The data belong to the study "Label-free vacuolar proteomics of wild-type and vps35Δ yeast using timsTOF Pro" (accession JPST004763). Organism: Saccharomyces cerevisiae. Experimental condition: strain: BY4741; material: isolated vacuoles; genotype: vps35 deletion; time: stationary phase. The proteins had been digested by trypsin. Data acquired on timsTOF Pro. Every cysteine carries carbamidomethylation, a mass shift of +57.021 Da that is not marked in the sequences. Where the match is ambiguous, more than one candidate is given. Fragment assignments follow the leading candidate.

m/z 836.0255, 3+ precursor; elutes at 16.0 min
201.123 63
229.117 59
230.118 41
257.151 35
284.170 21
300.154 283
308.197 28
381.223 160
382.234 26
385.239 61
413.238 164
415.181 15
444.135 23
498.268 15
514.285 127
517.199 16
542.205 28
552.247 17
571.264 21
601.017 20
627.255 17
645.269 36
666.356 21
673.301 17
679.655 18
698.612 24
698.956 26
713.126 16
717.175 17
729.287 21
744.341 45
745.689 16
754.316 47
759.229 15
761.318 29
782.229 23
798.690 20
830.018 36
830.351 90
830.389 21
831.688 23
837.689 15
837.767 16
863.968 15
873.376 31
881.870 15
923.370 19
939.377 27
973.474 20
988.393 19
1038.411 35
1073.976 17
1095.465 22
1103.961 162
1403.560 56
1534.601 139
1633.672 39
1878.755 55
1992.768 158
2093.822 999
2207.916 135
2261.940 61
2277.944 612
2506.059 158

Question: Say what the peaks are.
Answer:
m/z 284.170: y2 +HK
m/z 381.223: y3 +P
m/z 666.356: y6 +GLD
m/z 571.264: y11^2
m/z 1403.560: y13 +M(+15.99)D
m/z 1534.601: y14 +M
m/z 1633.672: y15 +V
m/z 881.870: y16^2 +E
m/z 939.377: y17^2 +D
m/z 1992.768: y18 +D
m/z 2093.822: y19 +T
m/z 1103.961: y20^2 +I
m/z 2277.944: y21 +A
m/z 229.117: b2 +DI
m/z 300.154: b3 +A
m/z 413.238: b4 +I
m/z 514.285: b5 +T
m/z 744.341: b7 +DD
m/z 873.376: b8 +E
m/z 1038.411: y19-18^2
m/z 201.123: a2
m/z 830.018: parent-18^3
m/z 830.351: parent-17^3
m/z 2506.059: parent

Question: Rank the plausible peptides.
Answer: DIAITDDEVMM(+15.99)DSDEGSGLDPHK (confidence 0.95)

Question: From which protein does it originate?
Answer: Congo red hypersensitive protein 2 (UTR2, P32623), residues 327 to 349.

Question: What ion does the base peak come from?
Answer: Ion y19 is the peak at m/z 2093.822: the last 19 residues (TDDEVMMDSDEGSGLDPHK), charge 1+.

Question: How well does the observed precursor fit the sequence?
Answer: Calculated m/z: 836.0247; error: +0.9 ppm.

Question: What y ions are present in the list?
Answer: y2, y3, y6, y11, y13, y14, y15, y16, y17, y18, y19, y20 and y21.